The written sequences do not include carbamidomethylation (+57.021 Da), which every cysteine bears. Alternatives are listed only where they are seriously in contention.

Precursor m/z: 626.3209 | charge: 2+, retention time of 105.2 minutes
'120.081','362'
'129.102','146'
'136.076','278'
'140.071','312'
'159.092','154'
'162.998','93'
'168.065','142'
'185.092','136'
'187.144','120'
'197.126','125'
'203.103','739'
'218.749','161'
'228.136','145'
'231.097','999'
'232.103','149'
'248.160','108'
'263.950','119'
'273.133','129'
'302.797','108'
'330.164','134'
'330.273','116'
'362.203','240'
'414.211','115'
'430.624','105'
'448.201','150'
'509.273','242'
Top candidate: TEVLNWFNTK
How sure: 99%
PTMs: none; Precursor error: -1.8 ppm; Share of listed intensity explained: 60%; Bonds covered: 5 of 9; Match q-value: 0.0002; Species: Proteus mirabilis
Identified fragments: Imm-F at 120.081; y1-H2O at 129.102; Imm-W at 159.092; a2 at 203.103; int LN at 228.136; b2 at 231.097; y2 at 248.160; b3 at 330.164; y3 at 362.203; int LNW at 414.211; y4 at 509.273

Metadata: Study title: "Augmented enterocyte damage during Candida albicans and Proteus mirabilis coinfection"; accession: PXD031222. Species in the dataset: Candida albicans and Proteus mirabilis HI4320. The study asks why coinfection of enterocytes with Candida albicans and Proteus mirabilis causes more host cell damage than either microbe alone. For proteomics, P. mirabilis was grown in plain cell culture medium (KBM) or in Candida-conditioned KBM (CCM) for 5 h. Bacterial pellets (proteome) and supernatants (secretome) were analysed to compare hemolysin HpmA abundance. Sample details: strain: HI4320; medium: KBM cell culture medium; treatment: none (unconditioned medium); time: 5 h. The proteins had been digested by trypsin. Analysis was carried out on Q Exactive HF.